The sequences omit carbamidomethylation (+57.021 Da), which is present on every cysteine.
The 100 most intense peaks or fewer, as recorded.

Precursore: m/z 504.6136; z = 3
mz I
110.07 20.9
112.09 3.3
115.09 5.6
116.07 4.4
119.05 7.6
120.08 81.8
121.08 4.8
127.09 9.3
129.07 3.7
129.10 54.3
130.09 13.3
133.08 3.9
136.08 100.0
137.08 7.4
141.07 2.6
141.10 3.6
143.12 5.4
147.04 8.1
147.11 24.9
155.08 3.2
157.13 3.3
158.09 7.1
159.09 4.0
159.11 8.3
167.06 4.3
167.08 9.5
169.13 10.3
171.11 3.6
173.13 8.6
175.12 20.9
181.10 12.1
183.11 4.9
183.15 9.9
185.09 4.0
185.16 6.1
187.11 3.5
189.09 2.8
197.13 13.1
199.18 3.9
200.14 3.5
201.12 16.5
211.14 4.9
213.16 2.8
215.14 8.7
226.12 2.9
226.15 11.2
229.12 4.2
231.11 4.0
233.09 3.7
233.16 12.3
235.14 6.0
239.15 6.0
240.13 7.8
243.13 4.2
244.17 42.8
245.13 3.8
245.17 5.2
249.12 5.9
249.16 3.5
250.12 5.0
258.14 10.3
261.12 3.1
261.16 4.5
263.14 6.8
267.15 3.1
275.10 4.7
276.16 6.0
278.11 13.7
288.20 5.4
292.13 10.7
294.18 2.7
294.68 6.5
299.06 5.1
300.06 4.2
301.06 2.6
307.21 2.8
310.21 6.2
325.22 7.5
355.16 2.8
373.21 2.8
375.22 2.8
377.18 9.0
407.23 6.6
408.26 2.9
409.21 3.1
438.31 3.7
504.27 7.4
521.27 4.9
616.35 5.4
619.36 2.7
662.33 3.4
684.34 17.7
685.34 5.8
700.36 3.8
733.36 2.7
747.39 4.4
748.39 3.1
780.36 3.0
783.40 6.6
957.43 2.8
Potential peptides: {"YQKPVIVYNYPK": "99%"}
Modifications: none | Precursor error: +0.4 ppm | Backbone bonds with an ion: 8 of 11 | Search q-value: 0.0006 | Precursor neutral mass: 1510.819 Da | Residues whose order the peaks leave open: Y1-Q2, K3-V5
Peak labels: 136.08 = immonium Y; 129.10 = y1-H2O; 244.17 = y2; 147.11 = y1; 684.34 = y5; 130.09 = y1-NH3; 226.15 = y2-H2O; 292.13 = b2; 377.18 = internal VYN; 325.22 = internal KPV; 137.08 = immonium Y isotope; 783.40 = y6; 407.23 = y3; 310.21 = internal PVI; 685.34 = y5 isotope; 616.35 = b5; 245.17 = y2 isotope; 521.27 = y4; 275.10 = b2-NH3

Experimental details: The peptides come from proteins digested with trypsin. The fragmentation method was HCD.